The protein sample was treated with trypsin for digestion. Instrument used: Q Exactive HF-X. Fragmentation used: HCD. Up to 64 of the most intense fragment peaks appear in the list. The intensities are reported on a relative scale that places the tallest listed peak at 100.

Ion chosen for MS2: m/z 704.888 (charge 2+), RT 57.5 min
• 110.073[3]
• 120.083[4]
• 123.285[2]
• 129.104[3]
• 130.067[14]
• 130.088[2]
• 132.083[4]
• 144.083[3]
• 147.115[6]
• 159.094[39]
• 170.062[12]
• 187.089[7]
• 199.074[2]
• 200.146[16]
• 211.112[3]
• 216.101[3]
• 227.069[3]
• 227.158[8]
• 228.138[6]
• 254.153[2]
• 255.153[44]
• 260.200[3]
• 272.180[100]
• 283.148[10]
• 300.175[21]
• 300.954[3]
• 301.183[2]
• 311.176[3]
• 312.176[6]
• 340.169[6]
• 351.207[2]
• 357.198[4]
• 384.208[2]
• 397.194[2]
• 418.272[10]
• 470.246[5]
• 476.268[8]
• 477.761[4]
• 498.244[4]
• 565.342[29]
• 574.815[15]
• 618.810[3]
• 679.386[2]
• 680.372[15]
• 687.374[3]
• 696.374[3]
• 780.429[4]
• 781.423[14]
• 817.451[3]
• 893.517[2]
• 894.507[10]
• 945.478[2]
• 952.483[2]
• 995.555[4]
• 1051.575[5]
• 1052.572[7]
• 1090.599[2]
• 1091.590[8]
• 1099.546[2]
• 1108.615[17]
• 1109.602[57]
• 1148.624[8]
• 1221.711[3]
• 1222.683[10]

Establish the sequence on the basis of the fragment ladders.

Precursor: m/z 704.888; charge: 2+; neutral mass: 1407.761 Da.

y series, C-terminal residue first, counted from water plus a proton (19.018):
y1 147.115: +128.097 = K
y2 260.200: +113.085 = L/I
y4 418.272: +158.072 = a gap, perhaps A + S, or G + T
y5 565.342: +147.070 = F
y6 680.372: +115.030 = tentatively D
y7 781.423: +101.051 = T
y8 894.507: +113.084 = L/I
y9 995.555: +101.048 = T
y10 1052.572: +57.017 = G
y11 1109.602: +57.030 = G
y12 1222.683: +113.081 = L/I
From the last y ion up to MH+: 186.09 = W

For the b series, read from the N-terminus and start from a proton (1.007):
b2 300.175: +299.168 = a gap, perhaps L/I + W
b3 357.198: +57.023 = G

The steps fix WLGGTLT[115.030]F[158.072]LK, where a mass stands for residues that they leave open. Any L could be I.

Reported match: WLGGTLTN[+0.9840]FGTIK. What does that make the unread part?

The gap of 115.030 is N[+0.9840], calculated 115.027.
The gap of 158.072 is GT, calculated 158.069.
Calculated mass 1407.740 Da; observed 1407.761 Da.

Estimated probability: 0.99
Identified fragments: {"y1": 147.115, "y2": 260.200, "y4": 418.272, "y5": 565.342, "y6": 680.372, "y7": 781.423, "y8": 894.507, "y9": 995.555, "y10": 1052.572, "y11": 1109.602, "y12": 1222.683, "b2": 300.175, "b3": 357.198, "y1-H2O": 129.104, "y1-NH3": 130.088, "y11-H2O": 1091.590, "a2": 272.180, "p-NH3(2+)": 696.374, "internal-GGT": 216.101, "internal-LGG": 228.138, "F immonium": 120.083, "W immonium": 159.094}